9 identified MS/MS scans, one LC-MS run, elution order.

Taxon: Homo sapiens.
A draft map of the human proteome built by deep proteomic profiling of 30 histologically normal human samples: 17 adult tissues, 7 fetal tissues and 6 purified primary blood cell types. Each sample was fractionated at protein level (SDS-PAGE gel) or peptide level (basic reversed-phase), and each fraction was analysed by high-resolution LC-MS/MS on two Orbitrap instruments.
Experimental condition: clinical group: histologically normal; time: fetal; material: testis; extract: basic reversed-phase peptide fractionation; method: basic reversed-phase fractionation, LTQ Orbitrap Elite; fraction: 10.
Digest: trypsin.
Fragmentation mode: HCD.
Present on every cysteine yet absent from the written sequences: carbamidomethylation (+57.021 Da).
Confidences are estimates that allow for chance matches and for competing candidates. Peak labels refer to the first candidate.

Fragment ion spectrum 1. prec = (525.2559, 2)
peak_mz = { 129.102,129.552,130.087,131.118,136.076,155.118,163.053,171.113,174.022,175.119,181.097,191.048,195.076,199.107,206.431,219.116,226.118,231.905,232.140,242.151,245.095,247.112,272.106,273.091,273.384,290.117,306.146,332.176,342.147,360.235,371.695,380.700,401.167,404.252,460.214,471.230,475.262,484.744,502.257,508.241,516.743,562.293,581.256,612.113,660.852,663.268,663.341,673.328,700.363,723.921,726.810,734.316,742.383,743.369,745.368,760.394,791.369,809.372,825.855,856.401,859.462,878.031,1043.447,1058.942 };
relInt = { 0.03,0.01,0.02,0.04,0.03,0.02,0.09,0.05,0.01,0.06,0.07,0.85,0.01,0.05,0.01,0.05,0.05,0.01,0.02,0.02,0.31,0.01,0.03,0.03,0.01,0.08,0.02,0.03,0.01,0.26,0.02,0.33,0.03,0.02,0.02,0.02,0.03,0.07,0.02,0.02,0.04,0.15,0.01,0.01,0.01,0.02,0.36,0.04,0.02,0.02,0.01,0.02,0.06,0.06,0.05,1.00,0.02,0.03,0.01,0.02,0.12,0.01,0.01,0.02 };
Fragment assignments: y_1 (175.119) | y_2 (232.140) | y_3 (360.235) | y_4 (475.262) | y_5 (562.293) | y_6 (663.341) | y_6(2+) (332.176) | y_7 (760.394) | y_7(2+) (380.700) | y_8 (859.462) | b_1 (191.048) | b_2 (290.117) | y_7-H2O (742.383) | y_7-NH3 (743.369) | y_7-H2O(2+) (371.695) | b_2-CH4SO (226.118) | b_2-H2O (272.106) | a_1 (163.053) | precursor-NH3(2+) (516.743) | PT-CO internal (171.113) | PT-H2O internal (181.097) | PT internal (199.107) | PTSD internal (401.167)
Shortlist:
* [Carbamyl]-M[Oxidation]VPTSDKGR	0.99
Organism: Homo sapiens

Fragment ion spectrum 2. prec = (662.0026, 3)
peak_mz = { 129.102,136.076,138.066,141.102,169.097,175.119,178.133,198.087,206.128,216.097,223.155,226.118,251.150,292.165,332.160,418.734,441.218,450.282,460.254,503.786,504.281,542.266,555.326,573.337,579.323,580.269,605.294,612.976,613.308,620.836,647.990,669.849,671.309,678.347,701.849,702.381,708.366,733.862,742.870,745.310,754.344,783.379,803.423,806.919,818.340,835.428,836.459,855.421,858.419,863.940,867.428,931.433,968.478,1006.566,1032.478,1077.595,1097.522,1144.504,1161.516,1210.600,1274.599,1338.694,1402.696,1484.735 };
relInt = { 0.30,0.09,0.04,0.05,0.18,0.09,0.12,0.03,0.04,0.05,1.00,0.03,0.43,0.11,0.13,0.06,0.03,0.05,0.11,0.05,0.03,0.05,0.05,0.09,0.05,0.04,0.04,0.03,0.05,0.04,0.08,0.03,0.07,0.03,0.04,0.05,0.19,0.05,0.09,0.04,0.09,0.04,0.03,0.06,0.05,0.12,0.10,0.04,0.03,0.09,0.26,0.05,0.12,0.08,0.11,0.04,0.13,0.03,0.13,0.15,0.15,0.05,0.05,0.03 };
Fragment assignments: y_1 (175.119) | y_3 (441.218) | y_4 (542.266) | y_5 (671.309) | y_6 (818.340) | y_7 (931.433) | y_8 (1032.478) | y_9 (1161.516) | y_10 (1274.599) | y_11 (1402.696) | y_11(2+) (701.849) | y_12(2+) (783.379) | y_14(2+) (867.428) | b_2 (251.150) | y_6-CH4SO (754.344) | y_8-CH4SO (968.478) | y_9-CH4SO (1097.522) | y_10-CH4SO (1210.600) | y_11-CH4SO (1338.694) | y_11-CH4SO(2+) (669.849) | y_14-CH4SO(2+) (835.428) | y_14-H2O(2+) (858.419) | a_2 (223.155) | PA-CO internal (141.102) | PA internal (169.097) | YK internal (292.165) | PAY internal (332.160) | PAYK internal (460.254) | PAYKL internal (573.337) | PAYKLE internal (702.381) | Imm-Y (136.076)
Shortlist:
* HIPAYKLETLM[Oxidation]ETHER	0.99
Organism: Homo sapiens

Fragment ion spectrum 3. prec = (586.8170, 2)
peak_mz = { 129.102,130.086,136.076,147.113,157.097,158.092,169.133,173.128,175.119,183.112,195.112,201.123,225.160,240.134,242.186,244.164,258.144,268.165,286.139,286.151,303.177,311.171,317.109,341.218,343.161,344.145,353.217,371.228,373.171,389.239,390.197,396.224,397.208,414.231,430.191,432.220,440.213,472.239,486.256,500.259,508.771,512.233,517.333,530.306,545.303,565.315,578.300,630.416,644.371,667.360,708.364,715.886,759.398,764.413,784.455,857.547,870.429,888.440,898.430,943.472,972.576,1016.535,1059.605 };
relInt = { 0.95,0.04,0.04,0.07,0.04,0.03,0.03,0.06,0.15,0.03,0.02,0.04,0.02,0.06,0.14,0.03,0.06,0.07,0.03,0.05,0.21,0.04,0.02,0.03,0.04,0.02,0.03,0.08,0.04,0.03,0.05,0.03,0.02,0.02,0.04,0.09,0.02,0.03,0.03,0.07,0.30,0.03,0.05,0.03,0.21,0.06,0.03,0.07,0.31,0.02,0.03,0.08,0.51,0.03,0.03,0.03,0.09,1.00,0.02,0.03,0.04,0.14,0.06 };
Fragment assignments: y_1 (175.119) | y_2 (303.177) | y_3 (432.220) | y_4 (545.303) | y_5 (644.371) | y_6 (759.398) | y_7 (888.440) | y_8 (1016.535) | y_8(2+) (508.771) | b_1 (157.097) | b_3 (414.231) | y_1-NH3 (158.092) | y_2-NH3 (286.151) | y_7-H2O (870.429) | y_8-NH3(2+) (500.259) | b_2-NH3 (268.165) | b_3-H2O (396.224) | b_3-NH3 (397.208) | b_4-NH3 (512.233) | a_1 (129.102) | precursor-NH3(2+) (578.300) | KE-H2O internal (240.134) | KE internal (258.144) | EDV internal (344.145) | KED internal (373.171) | KEDV internal (472.239)
Shortlist:
* [Carbamyl]-LKEDVLEQR	0.99
Organism: Homo sapiens

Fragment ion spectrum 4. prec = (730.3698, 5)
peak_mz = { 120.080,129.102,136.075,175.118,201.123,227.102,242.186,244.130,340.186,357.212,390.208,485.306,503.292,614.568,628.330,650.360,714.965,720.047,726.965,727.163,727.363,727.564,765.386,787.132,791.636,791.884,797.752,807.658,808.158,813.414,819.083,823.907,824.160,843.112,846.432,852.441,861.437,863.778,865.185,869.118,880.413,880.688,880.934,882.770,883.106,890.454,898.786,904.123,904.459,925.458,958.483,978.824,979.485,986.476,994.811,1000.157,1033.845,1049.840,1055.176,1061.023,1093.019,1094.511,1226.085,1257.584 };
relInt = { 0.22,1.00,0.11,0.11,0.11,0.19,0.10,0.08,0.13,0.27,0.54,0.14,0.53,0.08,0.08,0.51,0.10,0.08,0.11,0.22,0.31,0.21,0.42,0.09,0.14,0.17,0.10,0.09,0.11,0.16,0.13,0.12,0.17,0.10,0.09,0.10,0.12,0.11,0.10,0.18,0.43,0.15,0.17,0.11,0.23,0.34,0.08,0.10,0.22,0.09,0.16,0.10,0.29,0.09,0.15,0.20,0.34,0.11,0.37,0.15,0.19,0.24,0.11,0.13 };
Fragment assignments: y_1 (175.118) | y_3 (390.208) | y_4 (503.292) | y_5 (650.360) | y_6 (765.386) | y_7 (880.413) | y_8 (979.485) | y_9 (1094.511) | y_23(3+) (882.770) | y_24(3+) (925.458) | y_27(3+) (1055.176) | b_2 (244.130) | b_3 (357.212) | b_4 (485.306) | b_21(3+) (819.083) | b_23(3+) (890.454) | b_26(3+) (1000.157) | b_2-NH3 (227.102) | b_3-NH3 (340.186) | precursor-NH3(5+) (726.965) | IK internal (242.186) | Imm-F (120.080) | Imm-Y (136.075) | precursor-NH3(5+) 13C (727.163) | precursor-NH3(5+) 13C2 (727.363) | precursor-NH3(5+) 13C3 (727.564) | y_23(3+) 13C (883.106)
Shortlist:
* KDIKPEYQYM[Oxidation]PRPGLRPAPNSVDVDDFINTR	0.90
Organism: Homo sapiens

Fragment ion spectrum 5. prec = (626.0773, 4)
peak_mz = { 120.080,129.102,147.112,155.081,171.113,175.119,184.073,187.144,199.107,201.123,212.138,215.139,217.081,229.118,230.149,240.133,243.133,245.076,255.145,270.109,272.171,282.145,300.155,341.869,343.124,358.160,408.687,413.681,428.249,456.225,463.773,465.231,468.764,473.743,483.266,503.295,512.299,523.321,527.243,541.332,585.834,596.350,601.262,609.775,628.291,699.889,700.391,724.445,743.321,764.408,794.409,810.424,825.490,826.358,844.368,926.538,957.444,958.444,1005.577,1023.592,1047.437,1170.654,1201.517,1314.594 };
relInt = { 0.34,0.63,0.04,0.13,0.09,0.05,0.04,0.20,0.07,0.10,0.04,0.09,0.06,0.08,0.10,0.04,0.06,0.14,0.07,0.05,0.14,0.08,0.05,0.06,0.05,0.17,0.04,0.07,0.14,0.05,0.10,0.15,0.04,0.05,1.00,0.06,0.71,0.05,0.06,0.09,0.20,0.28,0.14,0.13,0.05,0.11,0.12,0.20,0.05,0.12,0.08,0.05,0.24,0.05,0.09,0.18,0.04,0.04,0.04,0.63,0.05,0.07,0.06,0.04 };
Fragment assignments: y_1 (175.119) | y_2 (272.171) | y_4 (483.266) | y_5 (596.350) | y_6 (724.445) | y_7 (825.490) | y_8 (926.538) | y_8(2+) (463.773) | y_9 (1023.592) | y_9(2+) (512.299) | y_9(3+) (341.869) | y_10 (1170.654) | y_10(2+) (585.834) | y_12(2+) (699.889) | y_13(2+) (764.408) | b_10(2+) (609.775) | y_2-NH3 (255.145) | y_9-H2O (1005.577) | y_9-H2O(2+) (503.295) | b_2-NH3 (270.109) | b_4-NH3 (527.243) | b_5-NH3 (628.291) | b_6-NH3 (743.321) | b_7-NH3 (844.368) | b_8-NH3 (957.444) | b_10-NH3 (1201.517) | b_10-NH3(2+) (601.262) | b_11-NH3 (1314.594) | PT-CO internal (171.113) | TL-CO internal (187.144) | PT internal (199.107) | DL-CO internal (201.123) | KT-H2O internal (212.138) | TL internal (215.139) | TD internal (217.081) | DL internal (229.118) | KT internal (230.149) | LE internal (243.133) | DE internal (245.076) | PTT-H2O internal (282.145) | PTT internal (300.155) | LED internal (358.160) | PTTK internal (428.249) | PTTKI internal (541.332) | Imm-F (120.080) | y_12(2+) 13C (700.391) | b_8-NH3 13C (958.444)
Shortlist:
* [Carbamyl]-KDEKTDTLEDLFPTTKIPNPR	0.99
Organism: Homo sapiens

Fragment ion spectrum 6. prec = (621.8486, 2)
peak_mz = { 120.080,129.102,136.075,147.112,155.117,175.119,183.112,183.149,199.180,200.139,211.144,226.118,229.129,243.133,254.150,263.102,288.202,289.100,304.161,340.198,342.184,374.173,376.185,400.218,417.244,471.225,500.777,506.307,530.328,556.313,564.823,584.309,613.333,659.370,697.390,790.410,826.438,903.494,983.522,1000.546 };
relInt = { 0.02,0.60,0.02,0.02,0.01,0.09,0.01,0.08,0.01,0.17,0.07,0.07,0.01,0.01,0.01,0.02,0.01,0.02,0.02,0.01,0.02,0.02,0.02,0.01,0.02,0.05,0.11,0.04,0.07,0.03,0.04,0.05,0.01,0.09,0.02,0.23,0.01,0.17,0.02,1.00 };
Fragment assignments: y_1 (175.119) | y_2 (304.161) | y_3 (417.244) | y_4 (530.328) | y_5 (659.370) | y_6 (790.410) | y_7 (903.494) | y_8 (1000.546) | y_8(2+) (500.777) | y_9(2+) (564.823) | b_3 (340.198) | y_3-NH3 (400.218) | y_8-NH3 (983.522) | y_9-NH3(2+) (556.313) | b_2-NH3 (226.118) | precursor-NH3(2+) (613.333) | PL-CO internal (183.149) | PL internal (211.144) | EL internal (243.133) | PLM internal (342.184) | LME internal (374.173) | PLME internal (471.225) | PLMEL internal (584.309) | PLMELI internal (697.390)
Shortlist:
* [Carbamyl]-AKPLMELIER	0.99
Organism: Homo sapiens

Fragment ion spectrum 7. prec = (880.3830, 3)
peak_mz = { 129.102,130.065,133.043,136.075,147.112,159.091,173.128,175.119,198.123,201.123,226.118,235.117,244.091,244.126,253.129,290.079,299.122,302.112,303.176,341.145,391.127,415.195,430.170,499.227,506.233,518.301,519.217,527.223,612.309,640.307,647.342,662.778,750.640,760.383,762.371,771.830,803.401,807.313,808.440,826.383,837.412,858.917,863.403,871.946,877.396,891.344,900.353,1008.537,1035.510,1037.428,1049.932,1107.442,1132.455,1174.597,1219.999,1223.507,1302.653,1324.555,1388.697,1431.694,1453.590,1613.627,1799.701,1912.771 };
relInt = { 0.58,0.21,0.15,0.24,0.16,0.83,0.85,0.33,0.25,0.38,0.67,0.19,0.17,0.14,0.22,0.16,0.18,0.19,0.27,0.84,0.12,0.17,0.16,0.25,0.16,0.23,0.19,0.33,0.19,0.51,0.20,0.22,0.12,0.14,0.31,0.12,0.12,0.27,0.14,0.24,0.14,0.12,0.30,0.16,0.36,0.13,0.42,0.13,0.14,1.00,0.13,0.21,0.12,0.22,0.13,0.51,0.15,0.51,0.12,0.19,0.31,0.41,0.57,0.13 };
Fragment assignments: y_1 (175.119) | y_2 (303.176) | y_4 (518.301) | y_5 (647.342) | y_6 (762.371) | y_7 (877.396) | y_8 (1037.428) | y_8(2+) (519.217) | y_9 (1223.507) | y_10 (1324.555) | y_10(2+) (662.778) | y_11 (1453.590) | y_12 (1613.627) | y_12(2+) (807.313) | y_13 (1799.701) | y_13(2+) (900.353) | y_14 (1912.771) | y_15(2+) (1049.932) | y_16(2+) (1107.442) | y_18(2+) (1219.999) | b_2 (201.123) | y_13-H2O(2+) (891.344) | a_2 (173.128) | PQ-CO internal (198.123) | PQ internal (226.118) | QD internal (244.091) | CE internal (290.079) | DW internal (302.112) | PQD internal (341.145) | CET internal (391.127) | DWL internal (415.195) | QDW internal (430.170) | PQDW internal (527.223) | PQDWL internal (640.307) | PQDWLW internal (826.383) | Imm-C(cam) (133.043) | Imm-W (159.091)
Shortlist:
* SLPQDWLWCETWCDDESKQR	0.99
Organism: Homo sapiens

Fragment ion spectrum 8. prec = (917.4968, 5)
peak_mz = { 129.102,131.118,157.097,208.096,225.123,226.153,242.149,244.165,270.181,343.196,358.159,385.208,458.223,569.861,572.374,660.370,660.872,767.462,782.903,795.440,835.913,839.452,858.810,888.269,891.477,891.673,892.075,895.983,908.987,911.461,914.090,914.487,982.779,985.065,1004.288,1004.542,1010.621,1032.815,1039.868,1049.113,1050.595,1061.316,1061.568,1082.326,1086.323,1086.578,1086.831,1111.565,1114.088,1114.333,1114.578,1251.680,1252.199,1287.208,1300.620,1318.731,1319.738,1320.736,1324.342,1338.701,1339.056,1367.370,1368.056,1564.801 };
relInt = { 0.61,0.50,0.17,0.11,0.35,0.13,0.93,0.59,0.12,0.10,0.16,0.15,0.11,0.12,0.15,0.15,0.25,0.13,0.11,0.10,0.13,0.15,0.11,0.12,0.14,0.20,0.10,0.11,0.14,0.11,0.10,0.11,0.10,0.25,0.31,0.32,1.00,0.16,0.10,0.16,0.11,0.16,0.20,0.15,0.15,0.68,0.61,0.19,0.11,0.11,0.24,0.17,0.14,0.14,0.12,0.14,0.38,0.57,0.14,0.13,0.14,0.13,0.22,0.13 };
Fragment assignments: y_2 (244.165) | y_5 (572.374) | y_9 (1010.621) | y_10(2+) (569.861) | y_18(2+) (985.065) | y_19(2+) (1049.113) | y_22(2+) (1251.680) | y_23(2+) (1287.208) | b_2 (242.149) | b_3 (343.196) | b_4 (458.223) | y_1-H2O (129.102) | y_2-H2O (226.153) | b_2-NH3 (225.123) | precursor-NH3(5+) (914.090)
Shortlist:
* LQTDISELENRELLEQVAEFEKAEITSSNKKPILDVTKPK	0.90
Organism: Homo sapiens

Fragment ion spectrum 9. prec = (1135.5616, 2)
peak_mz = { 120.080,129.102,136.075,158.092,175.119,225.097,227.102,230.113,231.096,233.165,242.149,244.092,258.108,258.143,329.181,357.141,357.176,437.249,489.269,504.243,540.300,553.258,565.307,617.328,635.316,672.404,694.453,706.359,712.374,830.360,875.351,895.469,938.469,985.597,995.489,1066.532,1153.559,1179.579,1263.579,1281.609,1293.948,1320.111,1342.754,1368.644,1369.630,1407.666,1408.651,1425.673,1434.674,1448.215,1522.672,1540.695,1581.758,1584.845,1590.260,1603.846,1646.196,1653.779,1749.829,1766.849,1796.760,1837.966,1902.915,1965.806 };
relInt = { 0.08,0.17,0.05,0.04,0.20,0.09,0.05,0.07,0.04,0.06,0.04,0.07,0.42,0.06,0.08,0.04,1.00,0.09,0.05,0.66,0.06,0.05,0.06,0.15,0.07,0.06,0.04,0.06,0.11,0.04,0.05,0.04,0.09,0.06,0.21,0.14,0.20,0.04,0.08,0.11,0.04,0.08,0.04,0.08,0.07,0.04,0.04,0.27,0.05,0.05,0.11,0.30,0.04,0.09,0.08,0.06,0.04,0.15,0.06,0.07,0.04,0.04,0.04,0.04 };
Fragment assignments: y_1 (175.119) | y_3 (437.249) | y_4 (565.307) | y_5 (712.374) | y_7 (938.469) | y_8 (995.489) | y_9 (1066.532) | y_10 (1153.559) | y_11 (1281.609) | y_12 (1368.644) | y_13 (1425.673) | y_14 (1540.695) | y_15 (1653.779) | y_16 (1766.849) | b_2 (258.108) | b_3 (357.176) | b_4 (504.243) | b_5 (617.328) | y_1-NH3 (158.092) | y_13-H2O (1407.666) | y_13-NH3 (1408.651) | y_14-H2O (1522.672) | y_16-NH3 (1749.829) | a_2 (230.113) | a_3 (329.181) | PE internal (227.102) | FLID internal (489.269) | Imm-F (120.080) | Imm-Y (136.075)
Shortlist:
* [Carbamyl]-DVVFLIDGSQSAGPEFQYVR	0.99
Organism: Homo sapiens